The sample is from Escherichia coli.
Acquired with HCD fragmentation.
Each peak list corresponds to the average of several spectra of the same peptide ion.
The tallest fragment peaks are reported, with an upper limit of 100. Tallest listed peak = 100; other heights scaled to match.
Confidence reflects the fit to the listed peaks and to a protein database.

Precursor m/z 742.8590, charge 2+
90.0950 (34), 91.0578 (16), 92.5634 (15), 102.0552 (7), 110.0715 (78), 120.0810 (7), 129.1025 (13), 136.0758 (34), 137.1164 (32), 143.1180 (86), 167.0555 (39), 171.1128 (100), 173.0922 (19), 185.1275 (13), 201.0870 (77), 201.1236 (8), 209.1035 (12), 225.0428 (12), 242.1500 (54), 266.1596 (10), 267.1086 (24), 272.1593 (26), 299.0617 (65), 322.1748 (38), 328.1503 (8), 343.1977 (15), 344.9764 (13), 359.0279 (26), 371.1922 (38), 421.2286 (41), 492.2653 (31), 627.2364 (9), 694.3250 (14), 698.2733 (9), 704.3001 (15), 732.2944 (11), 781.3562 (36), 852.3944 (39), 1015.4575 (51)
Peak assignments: 102.0552 -> Imm-E, 110.0715 -> Imm-H, 136.0758 -> Imm-Y, 137.1164 -> y1-H2O, 143.1180 -> a2, 171.1128 -> b2, 173.0922 -> internal AE-CO, 201.0870 -> internal AE, 209.1035 -> internal AH, 242.1500 -> b3, 266.1596 -> y2-H2O, 267.1086 -> internal HE, 343.1977 -> a4, 371.1922 -> b4, 421.2286 -> y3, 492.2653 -> y4, 694.3250 -> y6, 781.3562 -> y7, 852.3944 -> y8, 1015.4575 -> y9
ID: AVAEVYASSDAHEK(+8.01)
ID confidence: 0.99
Competing matches: none in contention
Formula: C57[13C]6H97N15[15N]2O24
Monoisotopic mass: 1483.7034 Da
Backbone bonds with an ion: 9 of 13
Protein: Catalase-peroxidase (katG, P13029)
Organism: Escherichia coli
Order not fixed by the main ion series: A1-V2, S9-D10, H12-K14